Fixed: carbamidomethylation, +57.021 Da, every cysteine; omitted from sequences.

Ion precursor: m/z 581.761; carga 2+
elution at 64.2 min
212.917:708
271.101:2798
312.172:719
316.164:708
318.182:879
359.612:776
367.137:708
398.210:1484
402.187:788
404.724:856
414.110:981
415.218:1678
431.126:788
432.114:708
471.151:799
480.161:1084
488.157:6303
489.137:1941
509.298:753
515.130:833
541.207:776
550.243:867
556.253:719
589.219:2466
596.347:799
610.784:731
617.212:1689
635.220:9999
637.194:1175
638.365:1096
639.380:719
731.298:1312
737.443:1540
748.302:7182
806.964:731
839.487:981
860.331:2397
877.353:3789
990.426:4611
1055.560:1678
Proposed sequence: TALELFGCDH, confident, 99%
Modifications: only the fixed ones; Explained intensity: 54%; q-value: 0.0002; Neutral mass: 1161.507 Da; Order not shown by the fragments: T1-A2, D9-H10
Fragment annotation:
mz,ion
271.10,y2
431.13,y3
488.16,y4
635.22,y5
748.30,y6
877.35,y7
990.43,y8
415.22,b4
617.21,y5-H2O

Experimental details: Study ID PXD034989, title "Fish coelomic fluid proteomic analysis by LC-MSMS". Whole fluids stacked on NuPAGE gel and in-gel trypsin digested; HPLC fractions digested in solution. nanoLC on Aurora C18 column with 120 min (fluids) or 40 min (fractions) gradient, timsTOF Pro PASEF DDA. The proteins had been digested by trypsin. The measurements were made on timsTOF Pro.